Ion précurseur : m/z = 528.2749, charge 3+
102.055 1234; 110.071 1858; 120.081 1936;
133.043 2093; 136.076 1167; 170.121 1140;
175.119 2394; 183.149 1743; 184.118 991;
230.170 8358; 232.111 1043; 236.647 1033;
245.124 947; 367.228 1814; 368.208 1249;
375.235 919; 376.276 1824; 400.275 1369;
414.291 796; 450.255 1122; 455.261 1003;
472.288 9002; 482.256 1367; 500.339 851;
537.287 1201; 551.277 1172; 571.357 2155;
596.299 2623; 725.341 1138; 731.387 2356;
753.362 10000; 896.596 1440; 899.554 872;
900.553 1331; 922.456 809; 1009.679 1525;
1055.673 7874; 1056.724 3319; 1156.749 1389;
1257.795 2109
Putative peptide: [TMT6plex]-GYSTDVC[Carbamidomethyl]VPISR (secure)
Molecular formula: C65[13C]4H112N17[15N]O22S
Share of listed intensity explained: 49%
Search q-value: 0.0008
Protein: Probable D-lactate dehydrogenase, mitochondrial (LDHD, Q86WU2)
Protein positions: 386-397
Taxon: Homo sapiens
Neutral mass: 1581.803 Da
Order taken from the database: G1-Y2, T4-D5, I10-S11
Explained peaks:
imm. C(cam)	133.04
imm. Y	136.08
y1	175.12
intact tag	230.17
y4++	236.65
y2-NH3	245.12
y3	375.24
b2	450.26
y4-NH3	455.26
y4	472.29
b3	537.29
y5	571.36
y6	731.39
b5	753.36

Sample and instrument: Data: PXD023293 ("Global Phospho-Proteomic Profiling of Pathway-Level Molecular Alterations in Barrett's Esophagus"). Species of origin: Homo sapiens. The sample: material: esophageal biopsy; multiplexed: Barrett's esophagus, paired adjacent normal and non-Barrett's control biopsies. The digest was prepared with trypsin. The experiment used Q Exactive HF-X as its mass spectrometer. The peak lists were processed by MaxQuant, which moves fragments of known charge to their 1+ m/z.